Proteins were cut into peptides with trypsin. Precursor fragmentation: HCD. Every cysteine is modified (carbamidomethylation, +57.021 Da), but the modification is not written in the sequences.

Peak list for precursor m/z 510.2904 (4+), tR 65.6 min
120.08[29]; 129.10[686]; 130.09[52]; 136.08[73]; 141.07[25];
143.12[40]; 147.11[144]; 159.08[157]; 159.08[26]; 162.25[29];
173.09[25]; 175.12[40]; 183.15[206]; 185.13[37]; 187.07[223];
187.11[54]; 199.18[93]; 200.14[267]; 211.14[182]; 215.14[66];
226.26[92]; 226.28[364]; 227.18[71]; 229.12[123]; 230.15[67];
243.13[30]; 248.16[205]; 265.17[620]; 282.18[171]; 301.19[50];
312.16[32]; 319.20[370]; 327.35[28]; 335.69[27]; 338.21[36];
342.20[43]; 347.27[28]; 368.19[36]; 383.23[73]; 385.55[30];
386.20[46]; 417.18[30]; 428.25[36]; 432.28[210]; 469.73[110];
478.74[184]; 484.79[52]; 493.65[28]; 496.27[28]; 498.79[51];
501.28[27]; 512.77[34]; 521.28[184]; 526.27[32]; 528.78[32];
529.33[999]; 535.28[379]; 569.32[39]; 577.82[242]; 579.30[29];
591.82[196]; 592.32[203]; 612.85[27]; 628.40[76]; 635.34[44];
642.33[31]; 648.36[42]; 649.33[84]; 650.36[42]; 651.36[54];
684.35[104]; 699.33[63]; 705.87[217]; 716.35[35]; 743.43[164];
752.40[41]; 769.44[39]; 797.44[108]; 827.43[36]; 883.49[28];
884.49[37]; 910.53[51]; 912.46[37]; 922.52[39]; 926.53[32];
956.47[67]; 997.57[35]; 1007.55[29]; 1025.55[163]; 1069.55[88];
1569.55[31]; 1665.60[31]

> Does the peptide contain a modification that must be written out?
The answer is no.

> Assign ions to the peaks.
147.11 is y1 +K; 248.16 is y2 +T; 319.20 is y3 +A; 432.28 is y4 +L; 529.33 is y5 +P; 265.17 is y5 2+; 628.40 is y6 +V; 743.43 is y7 +D; 926.53 is y17 2+; 187.07 is b2 +GE; 386.20 is b4 +AK; 699.33 is b7 +PTD; 827.43 is b8 +K; 956.47 is b9 +E; 478.74 is b9 2+; 1069.55 is b10 +I; 535.28 is b10 2+; 591.82 is b11 2+ +I; 648.36 is b12 2+ +I; 705.87 is b13 2+ +D; 129.10 is y1-H2O; 130.09 is y1-NH3; 230.15 is y2-H2O; 301.19 is y3-H2O; 769.44 is y14-H2O 2+; 368.19 is b4-H2O; 469.73 is b9-H2O 2+; 526.27 is b10-H2O 2+; 159.08 is a2; 173.09 is AT internal; 183.15 is PL-CO internal; 185.13 is LA internal; 199.18 is II-CO internal; 200.14 is AK internal; 211.14 is PL internal; 215.14 is EI-CO internal; 227.18 is II internal; 229.12 is ID internal; 243.13 is EI internal; 282.18 is PLA internal; 312.16 is DVP internal; 342.20 is IID internal; 383.23 is PLAT internal; 684.35 is PTDKEI internal; 592.32 is b11 2+ M+1

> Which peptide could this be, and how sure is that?
GEAKPTDKEIIIDVPLATK
P(correct): 99%
Could also be: nothing close

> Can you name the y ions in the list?
y1, y2, y3, y4, y5, y6, y7 and y17.

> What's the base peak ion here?
m/z 529.33 is due to y5, that is, the last 5 residues (PLATK), charge 1+.

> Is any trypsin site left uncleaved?
Cleavage did not occur after K8; the total is 1.

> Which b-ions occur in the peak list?
b2, b4, b7, b8, b9, b10, b11, b12 and b13.